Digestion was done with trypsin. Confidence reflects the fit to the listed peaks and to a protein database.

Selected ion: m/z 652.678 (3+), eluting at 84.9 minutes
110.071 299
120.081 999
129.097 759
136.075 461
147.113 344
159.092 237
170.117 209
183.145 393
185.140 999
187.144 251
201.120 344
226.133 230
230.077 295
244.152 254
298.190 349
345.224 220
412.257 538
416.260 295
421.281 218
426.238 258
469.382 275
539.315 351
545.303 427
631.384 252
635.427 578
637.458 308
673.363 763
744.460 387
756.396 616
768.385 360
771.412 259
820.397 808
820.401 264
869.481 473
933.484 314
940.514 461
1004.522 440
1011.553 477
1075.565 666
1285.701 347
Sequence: NDPLSGALIAAIM[Oxidation]QEAGLR
Confidence in the match: 99%
Modified residues: oxidation on M13 | Formula: C83H142N24O28S | Order not shown by the fragments: N1-D2, P3-L8, G17-R19
What each peak is: 820.397 y7, 673.363 y6, 1075.565 y10, 756.396 y7-CH4SO, 1011.553 y10-CH4SO, 869.481 y8-CH4SO, 1004.522 y9, 545.303 y5, 768.385 b8, 539.315 internal-PLSGAL, 933.484 y8, 416.260 y4, 230.077 b2, 426.238 internal-PLSGA, 345.224 y3